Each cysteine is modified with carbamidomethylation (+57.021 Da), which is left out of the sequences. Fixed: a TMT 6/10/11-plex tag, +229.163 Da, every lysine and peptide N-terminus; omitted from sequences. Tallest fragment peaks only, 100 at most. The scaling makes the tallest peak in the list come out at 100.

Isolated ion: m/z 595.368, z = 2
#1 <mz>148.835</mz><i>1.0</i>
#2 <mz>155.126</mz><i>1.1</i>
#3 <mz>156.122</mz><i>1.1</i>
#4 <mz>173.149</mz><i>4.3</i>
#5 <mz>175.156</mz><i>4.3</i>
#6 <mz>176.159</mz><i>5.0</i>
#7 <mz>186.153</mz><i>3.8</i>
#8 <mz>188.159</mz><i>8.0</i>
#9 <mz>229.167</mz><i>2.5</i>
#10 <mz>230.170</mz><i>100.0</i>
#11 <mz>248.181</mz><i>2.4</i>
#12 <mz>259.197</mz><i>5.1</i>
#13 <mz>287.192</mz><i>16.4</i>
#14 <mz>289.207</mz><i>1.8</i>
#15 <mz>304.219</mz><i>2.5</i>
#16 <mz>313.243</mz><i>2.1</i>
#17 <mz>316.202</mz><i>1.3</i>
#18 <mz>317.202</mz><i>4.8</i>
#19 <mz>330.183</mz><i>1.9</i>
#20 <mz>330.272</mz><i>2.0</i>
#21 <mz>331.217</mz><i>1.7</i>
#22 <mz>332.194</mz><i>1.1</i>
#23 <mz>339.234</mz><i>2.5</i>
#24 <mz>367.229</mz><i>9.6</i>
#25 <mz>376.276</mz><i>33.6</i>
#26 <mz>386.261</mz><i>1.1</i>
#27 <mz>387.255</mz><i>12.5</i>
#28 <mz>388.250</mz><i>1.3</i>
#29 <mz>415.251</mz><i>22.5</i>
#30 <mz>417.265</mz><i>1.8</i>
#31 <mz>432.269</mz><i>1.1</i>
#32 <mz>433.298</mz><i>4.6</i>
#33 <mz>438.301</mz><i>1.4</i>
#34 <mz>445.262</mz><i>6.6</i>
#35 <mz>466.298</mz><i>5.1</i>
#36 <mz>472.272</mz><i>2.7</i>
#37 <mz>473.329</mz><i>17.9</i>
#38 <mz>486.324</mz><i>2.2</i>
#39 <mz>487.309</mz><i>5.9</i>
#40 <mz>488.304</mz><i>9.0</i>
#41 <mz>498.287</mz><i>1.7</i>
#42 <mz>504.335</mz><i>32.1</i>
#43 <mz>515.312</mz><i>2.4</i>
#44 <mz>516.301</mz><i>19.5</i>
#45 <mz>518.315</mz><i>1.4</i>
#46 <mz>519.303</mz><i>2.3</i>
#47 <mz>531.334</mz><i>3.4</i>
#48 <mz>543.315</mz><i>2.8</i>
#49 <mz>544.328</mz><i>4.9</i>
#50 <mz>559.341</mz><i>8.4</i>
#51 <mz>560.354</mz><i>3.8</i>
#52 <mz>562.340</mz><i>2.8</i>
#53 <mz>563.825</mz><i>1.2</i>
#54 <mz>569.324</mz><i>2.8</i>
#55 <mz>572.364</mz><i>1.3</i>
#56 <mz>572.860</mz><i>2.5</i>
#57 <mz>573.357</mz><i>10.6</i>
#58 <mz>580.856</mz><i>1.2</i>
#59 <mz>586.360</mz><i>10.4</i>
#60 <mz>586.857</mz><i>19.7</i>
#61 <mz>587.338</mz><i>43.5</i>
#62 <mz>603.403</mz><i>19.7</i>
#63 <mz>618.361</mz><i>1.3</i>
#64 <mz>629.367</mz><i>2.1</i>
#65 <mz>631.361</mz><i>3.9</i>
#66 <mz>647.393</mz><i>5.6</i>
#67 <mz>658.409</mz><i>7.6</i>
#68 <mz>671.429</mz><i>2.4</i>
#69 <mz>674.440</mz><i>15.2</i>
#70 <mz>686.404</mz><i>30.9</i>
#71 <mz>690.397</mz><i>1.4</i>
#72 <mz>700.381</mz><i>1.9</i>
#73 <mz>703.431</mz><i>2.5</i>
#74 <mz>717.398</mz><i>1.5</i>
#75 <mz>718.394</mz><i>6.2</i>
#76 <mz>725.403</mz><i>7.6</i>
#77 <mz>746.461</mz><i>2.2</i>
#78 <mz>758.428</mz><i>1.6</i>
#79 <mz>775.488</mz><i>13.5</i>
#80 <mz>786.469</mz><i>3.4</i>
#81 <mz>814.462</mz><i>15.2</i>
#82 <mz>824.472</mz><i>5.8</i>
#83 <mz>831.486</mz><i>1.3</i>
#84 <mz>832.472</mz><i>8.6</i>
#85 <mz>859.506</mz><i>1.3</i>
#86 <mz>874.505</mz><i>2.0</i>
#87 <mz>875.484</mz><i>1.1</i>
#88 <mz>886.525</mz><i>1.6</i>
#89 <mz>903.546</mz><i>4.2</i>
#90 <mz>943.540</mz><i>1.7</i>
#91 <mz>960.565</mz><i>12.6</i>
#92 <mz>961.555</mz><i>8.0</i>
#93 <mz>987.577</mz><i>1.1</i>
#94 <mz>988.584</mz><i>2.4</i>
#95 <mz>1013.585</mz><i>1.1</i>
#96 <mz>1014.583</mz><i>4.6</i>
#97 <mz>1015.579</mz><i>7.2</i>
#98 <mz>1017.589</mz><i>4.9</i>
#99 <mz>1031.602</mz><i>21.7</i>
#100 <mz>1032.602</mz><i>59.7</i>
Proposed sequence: GQTAVQK
Confidence: confident
Mods: only the fixed ones
Source protein: Carbonyl reductase [NADPH] 1 (Cbr1, P48758)
Species: Mus musculus
Measured neutral mass: 1188.721 Da
Annotated peaks: y1 = 376.276; y2 = 504.335; y3 = 603.403; y4 = 674.440; y5 = 775.488; y5++ = 388.250; y6 = 903.546; b1 = 287.192; b2 = 415.251; b3 = 516.301; b4 = 587.338; b5 = 686.404; b6 = 814.462; y2-H2O = 486.324; y2-NH3 = 487.309; y6-NH3 = 886.525; b3-H2O = 498.287; b4-H2O = 569.324; a1 = 259.197; a2 = 387.255; a3 = 488.304; a4 = 559.341; a5 = 658.409; a6 = 786.469; precursor-H2O++ = 586.360; precursor-NH3++ = 586.857; intact tag = 230.170
Apparently also in the isolation window: SQVSSPK (2+, m/z 595.86): b2 = 445.262; y2 = 473.329; b3 = 544.328; b4 = 631.361; y4 = 647.393; b5 = 718.394; y5 = 746.461

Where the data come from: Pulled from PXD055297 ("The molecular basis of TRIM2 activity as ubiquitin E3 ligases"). The study's record names Homo sapiens and Mus musculus. Sample details: method: TMT isobaric labelling, high pH reversed-phase fractionation, nanoLC-MS/MS DDA; fraction: fraction 11. Protein cleavage by trypsin. Frag. method: HCD.